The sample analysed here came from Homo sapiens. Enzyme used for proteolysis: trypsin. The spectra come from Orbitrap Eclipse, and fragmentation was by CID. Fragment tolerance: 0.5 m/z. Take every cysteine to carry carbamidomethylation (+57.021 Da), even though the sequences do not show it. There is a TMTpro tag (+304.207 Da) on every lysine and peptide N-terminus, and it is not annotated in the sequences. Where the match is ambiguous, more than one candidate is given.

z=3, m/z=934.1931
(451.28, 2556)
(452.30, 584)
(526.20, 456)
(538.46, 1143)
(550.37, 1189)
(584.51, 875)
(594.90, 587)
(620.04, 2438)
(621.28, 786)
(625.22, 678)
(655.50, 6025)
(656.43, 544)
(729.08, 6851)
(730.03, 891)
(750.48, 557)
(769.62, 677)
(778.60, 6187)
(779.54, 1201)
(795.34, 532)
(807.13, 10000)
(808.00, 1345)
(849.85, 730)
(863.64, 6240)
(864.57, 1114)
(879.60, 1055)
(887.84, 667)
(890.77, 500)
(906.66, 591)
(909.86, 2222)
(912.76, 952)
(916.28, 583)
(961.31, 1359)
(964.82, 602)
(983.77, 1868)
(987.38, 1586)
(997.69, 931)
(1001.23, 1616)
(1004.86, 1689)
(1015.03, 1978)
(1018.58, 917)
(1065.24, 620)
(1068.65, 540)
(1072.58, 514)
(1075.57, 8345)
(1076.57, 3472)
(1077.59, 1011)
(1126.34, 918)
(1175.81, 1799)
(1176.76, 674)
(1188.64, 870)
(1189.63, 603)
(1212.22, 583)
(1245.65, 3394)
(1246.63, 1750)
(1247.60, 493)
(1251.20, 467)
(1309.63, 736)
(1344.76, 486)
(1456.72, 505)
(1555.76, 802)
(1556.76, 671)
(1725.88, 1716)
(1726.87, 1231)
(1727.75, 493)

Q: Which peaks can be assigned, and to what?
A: {"y1": 451.28, "y1 13C": 452.30, "y7 2+": 538.46, "y2": 550.37, "b8 2+": 584.51, "y8 2+": 594.90, "b9 2+": 620.04, "b10 2+": 655.50, "b11 2+": 729.08, "y4": 750.48, "b12 2+": 778.60, "b13 2+": 807.13, "b14 2+": 863.64, "y5": 879.60, "y7": 1075.57, "y7 13C": 1076.57, "b19 2+": 1126.34, "b20 2+": 1175.81, "y8": 1188.64, "y8 13C": 1189.63, "y9": 1245.65, "y9 13C": 1246.63, "b10": 1309.63, "y10": 1344.76, "b11": 1456.72, "b12": 1555.76, "b12 13C": 1556.76, "b14": 1725.88, "b14 13C": 1726.87}

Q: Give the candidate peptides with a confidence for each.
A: TSIIADDFAAFVGLPVEEAVK
Estimated probability: 99%

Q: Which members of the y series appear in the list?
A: y1, y2, y4, y5, y7, y8, y9 and y10.

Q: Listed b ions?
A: b8, b9, b10, b11, b12, b13, b14, b19 and b20.